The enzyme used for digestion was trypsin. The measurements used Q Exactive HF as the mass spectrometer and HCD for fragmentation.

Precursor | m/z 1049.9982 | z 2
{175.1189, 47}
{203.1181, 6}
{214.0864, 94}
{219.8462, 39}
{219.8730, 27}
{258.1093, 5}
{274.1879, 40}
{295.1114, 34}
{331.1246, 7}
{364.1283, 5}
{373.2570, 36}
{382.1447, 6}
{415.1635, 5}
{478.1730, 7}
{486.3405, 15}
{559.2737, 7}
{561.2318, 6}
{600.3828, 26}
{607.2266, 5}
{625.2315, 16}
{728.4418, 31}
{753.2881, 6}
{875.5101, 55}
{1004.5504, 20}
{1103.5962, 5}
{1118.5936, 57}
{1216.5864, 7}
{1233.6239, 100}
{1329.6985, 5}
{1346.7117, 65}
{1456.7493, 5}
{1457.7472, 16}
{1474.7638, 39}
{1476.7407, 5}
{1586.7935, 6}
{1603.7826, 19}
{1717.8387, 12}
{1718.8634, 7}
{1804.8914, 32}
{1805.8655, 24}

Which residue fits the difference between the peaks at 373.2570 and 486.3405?
The gap amounts to 113.0835; the matching residue is leucine or isoleucine (L/I) at residue mass 113.0841.

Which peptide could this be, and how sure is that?
- FM(ox)SNEQLDNEFQNLVVR, probability 99%

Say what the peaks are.
y1+ 175.1189; y2+ 274.1879; y3+ 373.2570; y4+ 486.3405; y5+ 600.3828; y6+ 728.4418; y7+ 875.5101; y8+ 1004.5504; y9+ 1118.5936; y10+ 1233.6239; y11+ 1346.7117; y12+ 1474.7638; y14+ 1717.8387; y15+ 1804.8914; b2+ 295.1114; b3+ 382.1447; b5+ 625.2315; b6+ 753.2881; y10-NH3+ 1216.5864; y12-H2O+ 1456.7493; y12-NH3+ 1457.7472; y13-NH3+ 1586.7935; b3-H2O+ 364.1283; b4-H2O+ 478.1730; b5-CH4SO+ 561.2318; int. EQ 258.1093; int. SNE 331.1246

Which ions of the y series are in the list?
y1, y2, y3, y4, y5, y6, y7, y8, y9, y10, y11, y12, y14 and y15.

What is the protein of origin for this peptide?
GH07821p (mRpS22, Q9VAY9), residues 78 to 94.

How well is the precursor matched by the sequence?
The theoretical value, m/z 1049.9968, yields a relative error of +1.4 ppm.

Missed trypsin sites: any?
It has none.